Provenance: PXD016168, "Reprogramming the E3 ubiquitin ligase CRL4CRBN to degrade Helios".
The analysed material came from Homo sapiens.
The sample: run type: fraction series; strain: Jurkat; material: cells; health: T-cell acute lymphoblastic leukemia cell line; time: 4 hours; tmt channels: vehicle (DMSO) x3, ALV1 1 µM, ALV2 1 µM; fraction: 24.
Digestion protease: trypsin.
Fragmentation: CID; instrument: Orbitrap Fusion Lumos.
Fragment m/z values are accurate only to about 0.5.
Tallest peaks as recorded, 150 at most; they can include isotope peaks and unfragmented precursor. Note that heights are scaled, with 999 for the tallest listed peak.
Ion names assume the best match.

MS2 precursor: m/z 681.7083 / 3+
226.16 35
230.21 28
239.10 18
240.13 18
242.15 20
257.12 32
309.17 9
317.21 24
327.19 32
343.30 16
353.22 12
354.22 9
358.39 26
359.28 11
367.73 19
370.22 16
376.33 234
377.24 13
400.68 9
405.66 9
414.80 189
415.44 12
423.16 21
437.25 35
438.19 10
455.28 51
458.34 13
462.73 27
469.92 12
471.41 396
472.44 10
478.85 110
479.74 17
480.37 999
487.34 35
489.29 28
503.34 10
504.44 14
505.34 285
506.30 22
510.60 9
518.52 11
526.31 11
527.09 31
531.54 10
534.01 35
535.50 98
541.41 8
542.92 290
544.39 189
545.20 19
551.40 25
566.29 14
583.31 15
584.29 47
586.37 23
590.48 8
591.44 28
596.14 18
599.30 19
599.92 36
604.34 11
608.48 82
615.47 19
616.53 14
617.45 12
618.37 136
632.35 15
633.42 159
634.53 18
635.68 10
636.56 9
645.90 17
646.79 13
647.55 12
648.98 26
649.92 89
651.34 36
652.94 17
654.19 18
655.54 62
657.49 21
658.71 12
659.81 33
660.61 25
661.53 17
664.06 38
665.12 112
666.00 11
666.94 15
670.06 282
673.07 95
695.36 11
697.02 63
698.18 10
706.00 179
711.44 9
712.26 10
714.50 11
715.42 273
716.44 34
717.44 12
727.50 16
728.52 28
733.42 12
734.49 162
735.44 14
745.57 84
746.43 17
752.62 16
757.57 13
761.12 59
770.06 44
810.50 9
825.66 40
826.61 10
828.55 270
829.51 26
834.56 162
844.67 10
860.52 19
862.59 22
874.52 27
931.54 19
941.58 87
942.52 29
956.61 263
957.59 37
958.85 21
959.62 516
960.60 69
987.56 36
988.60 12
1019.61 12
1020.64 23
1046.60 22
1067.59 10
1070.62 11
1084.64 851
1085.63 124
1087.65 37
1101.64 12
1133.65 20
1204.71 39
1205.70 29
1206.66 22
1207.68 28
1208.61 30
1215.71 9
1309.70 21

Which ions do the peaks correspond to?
{"376.33": "y1", "505.34": "y2", "633.42": "y3", "317.21": "y3^2+", "734.49": "y4", "862.59": "y5", "959.62": "y6", "480.37": "y6^2+", "1087.65": "y7", "544.39": "y7^2+", "608.48": "y8^2+", "665.12": "y9^2+", "586.37": "b3", "715.42": "b4", "828.55": "b5", "414.80": "b5^2+", "956.61": "b6", "478.85": "b6^2+", "1084.64": "b7", "542.92": "b7^2+", "591.44": "b8^2+", "1309.70": "b9", "655.54": "b9^2+", "706.00": "b10^2+", "770.06": "b11^2+", "834.56": "b12^2+", "487.34": "y2-H2O", "941.58": "y6-H2O", "471.41": "y6-H2O^2+", "535.50": "y7-H2O^2+", "377.24": "y1 13C", "506.30": "y2 13C", "634.53": "y3 13C", "735.44": "y4 13C", "829.51": "b5 13C", "957.59": "b6 13C", "960.60": "y6 13C", "1085.63": "b7 13C"}

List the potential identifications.
[TMT6plex]-LDQELQQPQTQEK[TMT6plex]
Reliability: 0.99